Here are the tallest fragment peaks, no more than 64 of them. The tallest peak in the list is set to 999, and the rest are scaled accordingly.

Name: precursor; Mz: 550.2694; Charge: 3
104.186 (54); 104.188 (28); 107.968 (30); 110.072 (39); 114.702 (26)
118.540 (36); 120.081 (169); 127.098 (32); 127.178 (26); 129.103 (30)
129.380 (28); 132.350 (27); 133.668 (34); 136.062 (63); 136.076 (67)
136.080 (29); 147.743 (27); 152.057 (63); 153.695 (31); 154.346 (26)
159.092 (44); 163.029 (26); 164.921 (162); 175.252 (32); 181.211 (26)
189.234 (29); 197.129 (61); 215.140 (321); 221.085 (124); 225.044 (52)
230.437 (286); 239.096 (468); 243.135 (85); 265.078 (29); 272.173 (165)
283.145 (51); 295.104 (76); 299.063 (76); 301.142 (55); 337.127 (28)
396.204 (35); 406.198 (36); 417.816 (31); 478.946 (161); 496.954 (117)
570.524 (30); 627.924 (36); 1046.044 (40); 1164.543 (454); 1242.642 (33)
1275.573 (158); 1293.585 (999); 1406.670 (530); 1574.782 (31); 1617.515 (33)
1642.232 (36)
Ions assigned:
- 1164.543: y10
- 1293.585: y11
- 1406.670: y12
- 243.135: b2
- 1275.573: y11-H2O
- 215.140: a2
- 159.092: immonium W
Matches:
1) ELIEGSRDDSSWVR	60%
2) something else	40%

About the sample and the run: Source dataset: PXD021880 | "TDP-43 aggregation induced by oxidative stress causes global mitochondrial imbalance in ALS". Species sampled: Mus musculus. Cleavage enzyme: trypsin. The mass spectrometer used for acquisition was Q Exactive HF. Fragment peaks have been charge-reduced to 1+ wherever their charge could be determined.